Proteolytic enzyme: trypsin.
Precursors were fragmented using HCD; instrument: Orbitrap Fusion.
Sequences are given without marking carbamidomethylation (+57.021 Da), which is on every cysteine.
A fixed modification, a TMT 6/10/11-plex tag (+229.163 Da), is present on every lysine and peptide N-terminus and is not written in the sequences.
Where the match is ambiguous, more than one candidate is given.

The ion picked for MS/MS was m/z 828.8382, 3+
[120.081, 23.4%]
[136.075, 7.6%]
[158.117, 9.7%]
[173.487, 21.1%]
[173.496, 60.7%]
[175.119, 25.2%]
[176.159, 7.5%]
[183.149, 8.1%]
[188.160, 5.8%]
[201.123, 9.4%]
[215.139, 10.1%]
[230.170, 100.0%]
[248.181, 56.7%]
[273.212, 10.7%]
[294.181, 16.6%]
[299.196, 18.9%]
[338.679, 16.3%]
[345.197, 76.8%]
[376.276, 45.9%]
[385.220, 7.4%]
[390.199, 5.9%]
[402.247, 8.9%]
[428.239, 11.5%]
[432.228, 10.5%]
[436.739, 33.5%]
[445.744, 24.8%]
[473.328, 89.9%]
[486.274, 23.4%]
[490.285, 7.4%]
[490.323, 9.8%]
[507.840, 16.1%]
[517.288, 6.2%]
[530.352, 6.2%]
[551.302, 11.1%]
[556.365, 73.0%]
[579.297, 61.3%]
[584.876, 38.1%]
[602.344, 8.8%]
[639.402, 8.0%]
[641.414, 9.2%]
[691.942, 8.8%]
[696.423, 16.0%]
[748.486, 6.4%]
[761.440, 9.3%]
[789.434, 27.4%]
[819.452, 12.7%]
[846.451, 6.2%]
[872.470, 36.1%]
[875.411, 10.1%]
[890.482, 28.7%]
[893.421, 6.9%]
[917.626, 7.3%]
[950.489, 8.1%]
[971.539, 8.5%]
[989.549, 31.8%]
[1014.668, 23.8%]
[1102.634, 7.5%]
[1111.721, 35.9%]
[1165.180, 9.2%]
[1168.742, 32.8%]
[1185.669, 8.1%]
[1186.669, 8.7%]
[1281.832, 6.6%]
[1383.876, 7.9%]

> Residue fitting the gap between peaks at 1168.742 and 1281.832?
The peaks are 113.090 apart, matching leucine or isoleucine (L/I) with residue mass 113.084.

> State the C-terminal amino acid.
It is lysine (K).

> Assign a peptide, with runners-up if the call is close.
N(deam)SFPITVITLGPPSKPK
Match probability: 0.99
Alternatives: nothing close

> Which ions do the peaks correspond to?
immonium F 120.081, internal-TV 201.123, internal-IT 215.139, tag ion 230.170, b1 345.197, y1 376.276, b2 432.228, y2 473.328, y5 2+ 507.840, a3 551.302, y6 2+ 556.365, b3 579.297, y7 2+ 584.876, internal-PPSK 639.402, y8 2+ 641.414, y9 2+ 691.942, y10 2+ 748.486, a5 761.440, b5 789.434, b6-H2O 872.470, b6 890.482, y4 917.626, b7-H2O 971.539, b7 989.549, y5 1014.668, b8 1102.634, y6 1111.721, y7 1168.742, b9-H2O 1185.669, b9-H2O isotope 1186.669, y8 1281.832

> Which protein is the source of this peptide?
Titin (A0A480SN35), residues 22420 to 22436; the same sequence is also encoded elsewhere (other genes: 16).

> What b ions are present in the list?
b1, b2, b3, b5, b6, b7 and b8.

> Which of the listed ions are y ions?
y1, y2, y4, y5, y6, y7, y8, y9 and y10.